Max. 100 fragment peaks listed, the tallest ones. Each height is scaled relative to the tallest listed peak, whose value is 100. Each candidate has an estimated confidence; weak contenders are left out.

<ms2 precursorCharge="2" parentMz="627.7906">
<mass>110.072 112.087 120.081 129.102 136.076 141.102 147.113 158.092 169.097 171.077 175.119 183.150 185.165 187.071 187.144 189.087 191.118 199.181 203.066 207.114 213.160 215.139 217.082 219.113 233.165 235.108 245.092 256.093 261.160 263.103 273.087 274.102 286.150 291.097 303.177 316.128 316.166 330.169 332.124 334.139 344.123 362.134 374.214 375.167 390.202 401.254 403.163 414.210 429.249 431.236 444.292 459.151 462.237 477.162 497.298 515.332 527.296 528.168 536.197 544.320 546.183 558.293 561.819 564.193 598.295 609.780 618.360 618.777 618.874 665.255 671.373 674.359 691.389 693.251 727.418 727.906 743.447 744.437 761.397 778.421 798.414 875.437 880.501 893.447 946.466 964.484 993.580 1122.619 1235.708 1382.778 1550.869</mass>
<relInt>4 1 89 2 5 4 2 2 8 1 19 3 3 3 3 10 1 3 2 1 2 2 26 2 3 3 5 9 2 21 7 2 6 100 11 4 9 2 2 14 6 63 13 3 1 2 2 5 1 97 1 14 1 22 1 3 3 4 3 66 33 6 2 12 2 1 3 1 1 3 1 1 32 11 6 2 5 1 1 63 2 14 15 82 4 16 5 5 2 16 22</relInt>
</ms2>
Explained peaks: 175.119 [y1+ +R]; 303.177 [y2+ +Q]; 374.214 [y3+ +A]; 431.236 [y4+ +G]; 544.320 [y5+ +L]; 691.389 [y6+ +F]; 778.421 [y7+ +S]; 893.447 [y8+ +D]; 964.484 [y9+ +A]; 291.097 [b2+ +(fo)-DF]; 362.134 [b3+ +A]; 477.162 [b4+ +D]; 564.193 [b5+ +S]; 158.092 [y1-NH3+]; 286.150 [y2-NH3+]; 414.210 [y4-NH3+]; 527.296 [y5-NH3+]; 674.359 [y6-NH3+]; 761.397 [y7-NH3+]; 875.437 [y8-H2O+]; 946.466 [y9-H2O+]; 273.087 [b2-H2O+]; 344.123 [b3-H2O+]; 459.151 [b4-H2O+]; 546.183 [b5-H2O+]; 693.251 [b6-H2O+]; 263.103 [a2+]; 334.139 [a3+]; 536.197 [a5+]; 187.071 [int. AD]; 191.118 [int. FA-CO]; 203.066 [int. DS]; 207.114 [int. SF-CO]; 219.113 [int. FA]; 233.165 [int. FL-CO]; 235.108 [int. SF]; 256.093 [int. ADS-H2O]; 261.160 [int. FL]; 274.102 [int. ADS]; 112.087 [imm. R-NH3]; 120.081 [imm. F]
Best hit: (fo)-DFADSFLGAQR
Assignment confidence: high, 85%
Other contenders: none of these (very low, 15%)
Elemental formula: C55H79N15O19
Calculated mass: 1253.5677 Da
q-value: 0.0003
Measured neutral mass: 1253.567 Da

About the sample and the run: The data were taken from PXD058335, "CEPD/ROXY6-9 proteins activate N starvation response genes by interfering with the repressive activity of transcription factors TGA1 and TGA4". The origin of the sample is Arabidopsis thaliana. Sample conditions: strain: Col-0; material: root; treatment: biotin 150 µM, 1 h; extract: streptavidin pull-down of biotinylated proteins. The protease used was trypsin. Instrument for these spectra: Q Exactive HF. Fragment m/z values are singly charged equivalents where a charge could be assigned, and as recorded otherwise.